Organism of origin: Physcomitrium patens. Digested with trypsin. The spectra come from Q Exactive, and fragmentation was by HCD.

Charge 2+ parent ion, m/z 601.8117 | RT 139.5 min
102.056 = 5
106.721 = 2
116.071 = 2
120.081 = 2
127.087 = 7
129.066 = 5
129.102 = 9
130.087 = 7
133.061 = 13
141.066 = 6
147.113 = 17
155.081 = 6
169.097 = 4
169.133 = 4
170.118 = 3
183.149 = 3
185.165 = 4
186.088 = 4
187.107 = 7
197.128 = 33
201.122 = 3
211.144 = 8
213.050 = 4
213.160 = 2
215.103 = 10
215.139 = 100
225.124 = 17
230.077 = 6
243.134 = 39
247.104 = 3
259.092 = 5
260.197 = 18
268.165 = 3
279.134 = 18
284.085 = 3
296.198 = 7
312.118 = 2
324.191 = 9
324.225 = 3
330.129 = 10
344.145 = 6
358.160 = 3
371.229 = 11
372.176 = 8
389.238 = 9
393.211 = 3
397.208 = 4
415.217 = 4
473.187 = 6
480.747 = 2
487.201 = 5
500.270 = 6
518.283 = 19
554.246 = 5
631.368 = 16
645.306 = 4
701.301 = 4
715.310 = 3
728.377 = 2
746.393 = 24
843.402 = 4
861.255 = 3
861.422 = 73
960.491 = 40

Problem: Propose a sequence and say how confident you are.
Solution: ELVDDIEELK
Confidence in the match: secure

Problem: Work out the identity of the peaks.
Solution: a1 102.056, y1-H2O 129.102, y1-NH3 130.087, y1 147.113, int(LV-CO) 185.165, int(VD-CO) 187.107, int(LV) 213.160, int(VD) 215.103, a2 215.139, b2-H2O 225.124, b2 243.134, int(EE) 259.092, y2 260.197, b3-H2O 324.191, int(VDD) 330.129, int(DDI) 344.145, int(DIE) 358.160, y3-H2O 371.229, int(IEE) 372.176, y3 389.238, int(DDIE) 473.187, y8(2+) 480.747, int(DIEE) 487.201, y4-H2O 500.270, y4 518.283, b5-H2O 554.246, y5 631.368, y6-H2O 728.377, y6 746.393, y7-H2O 843.402, y7 861.422, y8 960.491

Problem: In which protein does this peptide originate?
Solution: Cyanobacterial aminoacyl-tRNA synthetase CAAD domain-containing protein (LOC112286070, A0A2K1K7R8), residues 152 to 161.

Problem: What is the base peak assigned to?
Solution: Identity of m/z 215.139: a2 - the first 2 residues (EL), charge 1+, minus CO.

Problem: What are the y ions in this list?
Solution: y1, y2, y3, y4, y5, y6, y7 and y8.

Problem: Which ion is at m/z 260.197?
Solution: It is y2 at m/z 260.197: the last 2 residues (LK), charge 1+.